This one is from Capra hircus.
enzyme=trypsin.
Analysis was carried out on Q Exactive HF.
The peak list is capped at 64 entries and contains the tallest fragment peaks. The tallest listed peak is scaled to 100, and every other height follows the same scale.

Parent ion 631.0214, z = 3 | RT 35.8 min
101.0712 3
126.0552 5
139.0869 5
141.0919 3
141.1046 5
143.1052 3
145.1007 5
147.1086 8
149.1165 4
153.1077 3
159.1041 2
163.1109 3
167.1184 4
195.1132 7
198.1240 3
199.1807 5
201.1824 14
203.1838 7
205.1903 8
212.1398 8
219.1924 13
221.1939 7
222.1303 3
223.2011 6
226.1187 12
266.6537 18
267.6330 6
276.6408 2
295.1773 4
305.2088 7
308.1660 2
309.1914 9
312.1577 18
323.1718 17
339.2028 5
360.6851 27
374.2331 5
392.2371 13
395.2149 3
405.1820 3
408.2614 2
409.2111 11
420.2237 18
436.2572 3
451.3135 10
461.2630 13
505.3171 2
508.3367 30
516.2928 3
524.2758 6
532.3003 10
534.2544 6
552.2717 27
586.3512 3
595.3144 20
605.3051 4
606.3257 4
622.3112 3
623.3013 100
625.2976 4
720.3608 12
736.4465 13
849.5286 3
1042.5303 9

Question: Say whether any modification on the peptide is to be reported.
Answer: Yes, modified as follows: an iTRAQ 8-plex tag on the N-terminus, carbamidomethylation on C2, deamidation on N10 and an iTRAQ 8-plex tag on K12.

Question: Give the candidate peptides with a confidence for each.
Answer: [iTRAQ8plex]-SC[Carbamidomethyl]APPPQLLN[Deamidated]GK[iTRAQ8plex]
Conf.: 0.98

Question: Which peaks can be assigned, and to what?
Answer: 451.3135 = y1 | 508.3367 = y2 | 736.4465 = y4 | 849.5286 = y5 | 586.3512 = y8²⁺ | 392.2371 = b1 | 552.2717 = b2 | 623.3013 = b3 | 720.3608 = b4 | 1042.5303 = b7 | 534.2544 = b2-H2O | 605.3051 = b3-H2O | 524.2758 = a2 | 595.3144 = a3 | 167.1184 = internal PP-CO | 195.1132 = internal PP | 198.1240 = internal PQ-CO | 226.1187 = internal PQ | 323.1718 = internal PPQ | 339.2028 = internal PQL | 420.2237 = internal PPPQ | 101.0712 = imm(Q) | 305.2088 = whole tag

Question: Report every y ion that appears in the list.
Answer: y1, y2, y4, y5 and y8.

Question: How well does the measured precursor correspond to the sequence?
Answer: The theoretical m/z is 631.0238, which gives an error of -3.7 ppm.

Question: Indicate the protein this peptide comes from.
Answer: Complement factor H (CFH, A0A452FF76), residues 628 to 639.

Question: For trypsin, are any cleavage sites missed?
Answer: No missed sites.